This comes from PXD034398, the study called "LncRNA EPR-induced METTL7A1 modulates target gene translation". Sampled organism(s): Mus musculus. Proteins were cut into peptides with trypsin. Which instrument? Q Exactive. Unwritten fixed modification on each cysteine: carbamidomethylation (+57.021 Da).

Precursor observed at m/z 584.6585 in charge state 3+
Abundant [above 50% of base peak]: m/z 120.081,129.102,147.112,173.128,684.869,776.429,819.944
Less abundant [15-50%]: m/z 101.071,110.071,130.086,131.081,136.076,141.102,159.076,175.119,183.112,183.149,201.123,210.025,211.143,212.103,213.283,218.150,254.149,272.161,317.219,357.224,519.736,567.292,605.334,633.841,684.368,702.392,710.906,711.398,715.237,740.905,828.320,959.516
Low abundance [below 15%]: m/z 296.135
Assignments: 147.112 y1 | 218.150 y2 | 317.219 y3 | 959.516 y9 | 605.334 y11++ | 633.841 y12++ | 684.368 y13++ | 740.905 y14++ | 776.429 y15++ | 819.944 y16++ | 201.123 b2 | 272.161 b3 | 129.102 y1-H2O | 130.086 y1-NH3 | 183.112 b2-H2O | 254.149 b3-H2O | 173.128 a2 | 131.081 SA-CO internal | 159.076 SA internal | 296.135 TGH internal | 110.071 Imm-H | 684.869 y13++ isotope
Proposed peptide: ISALTGHLANKEAEVAK
P(correct): 0.99
Mods: none
Calculated mass: 1750.9577 Da
Mass error: -2.3 ppm
Organism: Mus musculus